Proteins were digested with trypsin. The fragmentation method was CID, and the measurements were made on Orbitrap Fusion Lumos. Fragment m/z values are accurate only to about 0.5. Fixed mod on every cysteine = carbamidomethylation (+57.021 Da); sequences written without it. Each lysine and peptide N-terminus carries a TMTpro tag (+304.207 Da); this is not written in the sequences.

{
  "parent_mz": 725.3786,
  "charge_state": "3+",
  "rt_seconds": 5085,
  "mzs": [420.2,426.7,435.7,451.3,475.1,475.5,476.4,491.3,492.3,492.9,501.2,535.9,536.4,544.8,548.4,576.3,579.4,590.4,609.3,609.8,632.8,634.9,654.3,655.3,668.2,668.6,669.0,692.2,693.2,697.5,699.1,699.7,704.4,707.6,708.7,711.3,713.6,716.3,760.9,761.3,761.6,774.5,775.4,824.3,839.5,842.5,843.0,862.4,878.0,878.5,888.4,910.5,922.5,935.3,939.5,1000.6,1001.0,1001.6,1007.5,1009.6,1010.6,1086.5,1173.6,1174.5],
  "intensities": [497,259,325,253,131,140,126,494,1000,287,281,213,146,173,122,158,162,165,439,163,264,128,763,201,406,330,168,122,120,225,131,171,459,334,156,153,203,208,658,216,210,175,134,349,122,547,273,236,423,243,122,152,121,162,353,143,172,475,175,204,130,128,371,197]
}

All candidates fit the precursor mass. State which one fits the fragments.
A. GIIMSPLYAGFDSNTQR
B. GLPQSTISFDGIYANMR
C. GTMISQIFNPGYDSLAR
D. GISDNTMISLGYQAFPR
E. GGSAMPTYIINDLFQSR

It is B, GLPQSTISFDGIYANMR.

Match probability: 99%
Ion assignments:
- y3, 420.2
- b2, 475.5
- y4, 491.3
- b8++, 544.8
- y5, 654.3
- y5 iso1, 655.3
- b11++, 704.4
- b12++, 760.9
- y7, 824.3
- b13++, 842.5
- b14++, 878.0
- b6, 888.4
- y8-NH3, 922.5
- y8, 939.5
- b16++, 1000.6
- b7, 1001.6
- y9, 1086.5
- y10, 1173.6
- y10 iso1, 1174.5